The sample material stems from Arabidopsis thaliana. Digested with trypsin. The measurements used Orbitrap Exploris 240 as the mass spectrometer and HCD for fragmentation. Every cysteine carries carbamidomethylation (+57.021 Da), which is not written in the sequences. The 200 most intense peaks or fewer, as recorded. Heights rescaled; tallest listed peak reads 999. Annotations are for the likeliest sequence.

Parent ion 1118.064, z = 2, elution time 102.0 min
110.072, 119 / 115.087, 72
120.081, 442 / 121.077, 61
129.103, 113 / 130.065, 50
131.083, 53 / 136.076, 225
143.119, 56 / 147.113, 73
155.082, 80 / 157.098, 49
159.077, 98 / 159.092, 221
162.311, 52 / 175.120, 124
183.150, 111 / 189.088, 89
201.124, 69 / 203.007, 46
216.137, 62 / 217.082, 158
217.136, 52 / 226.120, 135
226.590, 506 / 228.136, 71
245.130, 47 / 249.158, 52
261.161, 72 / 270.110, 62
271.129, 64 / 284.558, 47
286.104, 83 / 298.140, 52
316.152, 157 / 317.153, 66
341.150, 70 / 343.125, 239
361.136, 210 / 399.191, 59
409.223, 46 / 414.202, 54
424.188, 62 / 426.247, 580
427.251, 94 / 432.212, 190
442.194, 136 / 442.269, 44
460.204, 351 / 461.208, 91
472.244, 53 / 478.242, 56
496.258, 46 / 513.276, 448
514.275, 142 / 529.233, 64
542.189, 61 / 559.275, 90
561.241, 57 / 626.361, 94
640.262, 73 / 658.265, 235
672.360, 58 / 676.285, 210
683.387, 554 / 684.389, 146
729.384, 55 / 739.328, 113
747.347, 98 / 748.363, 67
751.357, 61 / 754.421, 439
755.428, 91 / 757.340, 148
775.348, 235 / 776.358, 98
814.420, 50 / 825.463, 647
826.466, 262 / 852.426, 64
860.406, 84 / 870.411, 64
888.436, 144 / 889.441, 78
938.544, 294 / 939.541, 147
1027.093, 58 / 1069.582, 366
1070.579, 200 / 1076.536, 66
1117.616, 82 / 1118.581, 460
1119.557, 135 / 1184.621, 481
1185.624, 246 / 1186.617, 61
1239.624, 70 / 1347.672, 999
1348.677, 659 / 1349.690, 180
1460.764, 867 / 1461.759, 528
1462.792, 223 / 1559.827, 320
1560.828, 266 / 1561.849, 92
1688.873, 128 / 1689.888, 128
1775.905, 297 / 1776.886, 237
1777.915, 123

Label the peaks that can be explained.
175.120 y1 +R
426.247 y4 +PGP
513.276 y5 +S
626.361 y6 +L
683.387 y7 +G
754.421 y8 +A
825.463 y9 +A
938.544 y10 +I
1069.582 y11 +M
1184.621 y12 +D
1347.672 y13 +Y
1460.764 y14 +I
1559.827 y15 +V
1688.873 y16 +E
1775.905 y17 +S
217.082 b2 +DT
361.136 b4 +SG
460.204 b5 +V
676.285 b7 +SE
775.348 b8 +V
888.436 b9 +I
409.223 y4-17
496.258 y5-17
286.104 b3-18
343.125 b4-18
442.194 b5-18
529.233 b6-18
658.265 b7-18
757.340 b8-18
870.411 b9-18
189.088 a2
432.212 a5
129.103 int. GV-28
155.082 int. PG
157.098 int. GV
201.124 int. LS
217.136 int. MI-28
245.130 int. MI
298.140 int. VSE-18
316.152 int. VSE
136.076 immonium Y
317.153 int. VSE 13C
427.251 y4 13C
461.208 b5 13C
514.275 y5 13C
684.389 y7 13C
755.428 y8 13C
776.358 b8 13C
826.466 y9 13C
889.441 b9 13C
939.541 y10 13C
1070.579 y11 13C
1185.624 y12 13C
1348.677 y13 13C
1349.690 y13 13C2
1461.759 y14 13C
1560.828 y15 13C
1689.888 y16 13C

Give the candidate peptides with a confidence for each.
{"DTSGVSEVIYDMIAAGLSPGPR": 0.99}